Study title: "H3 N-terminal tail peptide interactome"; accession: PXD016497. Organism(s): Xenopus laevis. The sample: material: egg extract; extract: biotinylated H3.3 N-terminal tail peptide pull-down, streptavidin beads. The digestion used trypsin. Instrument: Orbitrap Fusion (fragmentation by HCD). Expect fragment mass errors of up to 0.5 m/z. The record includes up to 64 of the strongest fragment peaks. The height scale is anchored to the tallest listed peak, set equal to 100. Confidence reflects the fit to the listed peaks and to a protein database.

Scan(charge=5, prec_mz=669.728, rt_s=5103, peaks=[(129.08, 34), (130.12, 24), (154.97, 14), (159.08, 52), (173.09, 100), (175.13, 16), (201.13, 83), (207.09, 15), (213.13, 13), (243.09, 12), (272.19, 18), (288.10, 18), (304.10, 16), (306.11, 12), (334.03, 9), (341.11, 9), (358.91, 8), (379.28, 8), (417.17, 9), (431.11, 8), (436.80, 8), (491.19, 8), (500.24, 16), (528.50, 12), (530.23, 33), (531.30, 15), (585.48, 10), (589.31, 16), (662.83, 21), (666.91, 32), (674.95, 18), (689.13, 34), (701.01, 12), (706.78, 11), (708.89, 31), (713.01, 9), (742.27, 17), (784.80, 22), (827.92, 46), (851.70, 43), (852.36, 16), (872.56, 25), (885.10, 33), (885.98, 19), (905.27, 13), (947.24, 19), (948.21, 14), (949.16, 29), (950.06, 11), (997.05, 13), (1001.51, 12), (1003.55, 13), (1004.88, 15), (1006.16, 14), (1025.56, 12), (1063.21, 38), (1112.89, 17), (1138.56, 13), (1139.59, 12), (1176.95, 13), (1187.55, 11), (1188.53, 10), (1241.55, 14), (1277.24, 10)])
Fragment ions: 173.09: a2 | 201.13: b2 | 159.08: Imm-W | 827.92: y20(3+) | 851.70: y21(3+) | 530.23: y4 | 885.10: y22(3+) | 708.89: y17(3+) | 872.56: y7 | 784.80: y19(3+) | 662.83: y10(2+) | 947.24: b17(2+) or y23(3+) | 272.19: b3 | 304.10: y2 | 175.13: y1 | 531.30: y4 iso1 | 1241.55: y20(2+) | 1176.95: y19(2+) | 905.27: y14(2+) | 1001.51: y8 | 1187.55: y9 | 1188.53: y9 iso1 | 341.11: b4-H2O | 436.80: y7(2+)
Putative IDs:
  AEASFWTAEEVDLSKDLQHWETLKPEER (99%)
Modifications: none
Molecular formula: C149H222N38O50
Bond coverage: 15 of 27
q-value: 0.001
Neutral mass: 3343.604 Da
Order taken from the database: A1-E2, S4-W6, E10-V11, D12-S14, K15-Q18, T22-K24, P25-E26